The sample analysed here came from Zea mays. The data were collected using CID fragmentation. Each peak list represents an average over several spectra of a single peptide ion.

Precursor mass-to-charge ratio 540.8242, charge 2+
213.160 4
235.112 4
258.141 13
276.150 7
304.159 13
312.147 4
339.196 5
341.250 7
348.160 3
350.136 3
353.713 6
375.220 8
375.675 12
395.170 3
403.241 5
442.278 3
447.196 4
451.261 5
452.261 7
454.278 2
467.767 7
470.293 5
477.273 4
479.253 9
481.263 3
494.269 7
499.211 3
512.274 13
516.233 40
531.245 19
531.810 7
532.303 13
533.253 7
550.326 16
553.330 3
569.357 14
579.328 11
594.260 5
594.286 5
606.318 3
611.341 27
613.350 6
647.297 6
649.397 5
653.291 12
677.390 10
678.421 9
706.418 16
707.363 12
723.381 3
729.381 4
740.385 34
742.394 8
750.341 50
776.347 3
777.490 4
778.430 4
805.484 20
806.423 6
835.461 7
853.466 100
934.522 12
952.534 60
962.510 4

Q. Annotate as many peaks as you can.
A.
- y7, 853.466
- y8, 952.534
- y6, 740.385
- y5, 611.341
- b7, 805.484
- b6, 706.418
- b5, 569.357
- y4, 512.274
- prec-NH3(2+), 532.303
- y2-H2O, 258.141
- b8, 934.522
- a6, 678.421
- internal LEVH, 479.253
- y3, 375.220
- b8(2+), 467.767
- b3, 341.250
- y7-H2O, 835.461
- y4-H2O, 494.269
- y2, 276.150
- prec-H2O(2+), 531.810
- b6(2+), 353.713
- b4, 470.293
- b7(2+), 403.241
- a7, 777.490
- internal VL, 213.160

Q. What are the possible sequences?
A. KVLEVHVEK (confidence 99%)

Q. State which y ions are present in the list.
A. y2, y3, y4, y5, y6, y7 and y8.

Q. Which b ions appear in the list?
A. b3, b4, b5, b6, b7 and b8.

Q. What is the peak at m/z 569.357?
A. m/z 569.357 is identified as b5, representing the first 5 residues (KVLEV), charge 1+.